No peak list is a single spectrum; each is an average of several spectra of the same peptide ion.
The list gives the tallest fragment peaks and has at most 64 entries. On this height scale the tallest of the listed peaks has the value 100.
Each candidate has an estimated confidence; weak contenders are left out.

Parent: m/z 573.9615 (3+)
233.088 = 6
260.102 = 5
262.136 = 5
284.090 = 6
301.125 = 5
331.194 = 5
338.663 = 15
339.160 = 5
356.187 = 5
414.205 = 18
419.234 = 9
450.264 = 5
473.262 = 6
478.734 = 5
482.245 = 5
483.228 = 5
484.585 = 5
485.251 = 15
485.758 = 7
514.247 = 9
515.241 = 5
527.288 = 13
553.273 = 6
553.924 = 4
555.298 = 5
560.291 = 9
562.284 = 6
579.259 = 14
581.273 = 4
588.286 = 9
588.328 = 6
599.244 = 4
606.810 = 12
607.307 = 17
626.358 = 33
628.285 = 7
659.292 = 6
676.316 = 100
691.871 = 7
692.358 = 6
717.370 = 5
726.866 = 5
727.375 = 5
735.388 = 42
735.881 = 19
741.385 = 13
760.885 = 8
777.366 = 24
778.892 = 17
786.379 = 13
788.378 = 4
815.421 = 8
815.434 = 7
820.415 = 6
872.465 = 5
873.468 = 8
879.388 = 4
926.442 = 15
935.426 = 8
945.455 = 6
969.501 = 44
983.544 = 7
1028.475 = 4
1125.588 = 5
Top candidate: YSSGISGVPHFVINDK - firm
PTMs: none
Molecular formula: C78H118N20O24
Calculated mass: 1718.8628 Da
Backbone bonds with an ion: 9 of 15
Peak identities: 233.088 -> b2-H2O, 262.136 -> y2, 485.251 -> y8(2+), 485.758 -> y8(2+) isotope, 588.328 -> y5, 606.810 -> y11(2+), 607.307 -> b12-H2O(2+), 691.871 -> y13(2+), 717.370 -> y6-H2O, 726.866 -> y14-NH3(2+), 727.375 -> y14-NH3(2+) isotope, 735.388 -> y6, 778.892 -> y15(2+), 872.465 -> y7, 969.501 -> y8, 1125.588 -> y10

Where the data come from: Species sampled: Zea mays. The spectra were recorded with CID fragmentation.